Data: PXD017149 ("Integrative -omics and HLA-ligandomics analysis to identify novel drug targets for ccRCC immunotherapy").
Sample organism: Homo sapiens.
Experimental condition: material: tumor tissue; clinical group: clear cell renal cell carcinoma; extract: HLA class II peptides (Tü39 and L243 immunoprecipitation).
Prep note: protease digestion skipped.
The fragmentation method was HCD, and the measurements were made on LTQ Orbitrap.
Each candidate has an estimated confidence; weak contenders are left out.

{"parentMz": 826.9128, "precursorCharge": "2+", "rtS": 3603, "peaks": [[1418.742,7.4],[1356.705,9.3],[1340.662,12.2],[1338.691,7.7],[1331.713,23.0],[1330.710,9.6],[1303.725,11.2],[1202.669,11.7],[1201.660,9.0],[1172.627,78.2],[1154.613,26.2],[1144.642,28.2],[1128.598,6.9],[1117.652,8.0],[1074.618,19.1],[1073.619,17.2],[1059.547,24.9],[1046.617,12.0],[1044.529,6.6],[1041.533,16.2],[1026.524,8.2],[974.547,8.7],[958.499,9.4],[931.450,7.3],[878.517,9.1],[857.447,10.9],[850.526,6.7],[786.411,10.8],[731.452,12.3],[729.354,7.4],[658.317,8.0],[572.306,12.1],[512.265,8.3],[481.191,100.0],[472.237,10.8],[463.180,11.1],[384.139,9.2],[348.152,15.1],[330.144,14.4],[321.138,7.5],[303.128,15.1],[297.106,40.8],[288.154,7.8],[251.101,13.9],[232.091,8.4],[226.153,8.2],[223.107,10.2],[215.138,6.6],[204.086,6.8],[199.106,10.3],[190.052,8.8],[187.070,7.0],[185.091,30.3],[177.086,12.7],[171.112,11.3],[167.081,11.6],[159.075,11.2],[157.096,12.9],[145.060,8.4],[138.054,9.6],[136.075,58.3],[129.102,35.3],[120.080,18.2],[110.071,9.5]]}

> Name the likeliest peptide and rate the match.
KPPSYNVATTLPSYD
Estimated confidence: near certain, 99%

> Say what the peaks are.
136.08 → imm(Y)
157.10 → int PS-CO
167.08 → int PS-H2O
171.11 → int VA
185.09 → int PS
215.14 → int TL
223.11 → int SY-CO
226.15 → b2
251.10 → int SY
297.11 → y2
330.14 → int PSY-H2O
348.15 → int PSY
384.14 → y3
463.18 → y4-H2O
481.19 → y4
658.32 → int PPSYNV
786.41 → b7
857.45 → b8
958.50 → b9
1041.53 → b10-H2O
1059.55 → b10
1154.61 → b11-H2O
1172.63 → b11
1338.69 → b13-H2O
1356.71 → b13